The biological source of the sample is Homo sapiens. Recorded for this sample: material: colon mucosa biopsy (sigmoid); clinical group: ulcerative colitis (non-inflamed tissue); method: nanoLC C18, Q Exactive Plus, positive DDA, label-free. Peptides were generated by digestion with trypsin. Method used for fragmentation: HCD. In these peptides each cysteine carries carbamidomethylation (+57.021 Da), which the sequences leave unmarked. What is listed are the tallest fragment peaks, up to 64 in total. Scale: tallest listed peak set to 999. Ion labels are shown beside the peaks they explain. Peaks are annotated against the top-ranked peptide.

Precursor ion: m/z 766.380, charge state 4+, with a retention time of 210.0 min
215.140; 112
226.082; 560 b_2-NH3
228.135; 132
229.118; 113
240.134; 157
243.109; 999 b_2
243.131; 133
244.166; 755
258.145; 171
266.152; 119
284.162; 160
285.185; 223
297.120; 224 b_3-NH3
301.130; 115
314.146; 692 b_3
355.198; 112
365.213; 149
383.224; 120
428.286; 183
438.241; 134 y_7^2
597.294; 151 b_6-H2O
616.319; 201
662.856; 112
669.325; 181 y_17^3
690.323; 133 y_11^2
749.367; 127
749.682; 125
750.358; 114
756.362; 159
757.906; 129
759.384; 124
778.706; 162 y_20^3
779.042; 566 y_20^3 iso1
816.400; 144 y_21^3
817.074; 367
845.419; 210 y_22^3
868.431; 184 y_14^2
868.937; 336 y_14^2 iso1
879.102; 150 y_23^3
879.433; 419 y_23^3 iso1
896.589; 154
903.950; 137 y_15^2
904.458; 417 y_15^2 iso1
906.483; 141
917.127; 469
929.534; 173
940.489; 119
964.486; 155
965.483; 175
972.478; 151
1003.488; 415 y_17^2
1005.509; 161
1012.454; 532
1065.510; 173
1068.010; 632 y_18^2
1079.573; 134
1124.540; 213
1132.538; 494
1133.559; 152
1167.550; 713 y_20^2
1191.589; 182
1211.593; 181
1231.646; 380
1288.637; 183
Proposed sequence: NQALTSLAQEAQALKDEMDELRQSSER as its M+1 isotope
Probability correct: 0.90
Other possibilities: nothing close
Calculated mass: 3060.4782 Da
Explained intensity: 47%
Protein: Protein Hook homolog 2 (HOOK2, Q96ED9)
Protein's organism: Homo sapiens
Order not fixed by the main ion series: N1-Q2, A8-Q9, A11-Q12, L14-D16, E17-E20, L21-R27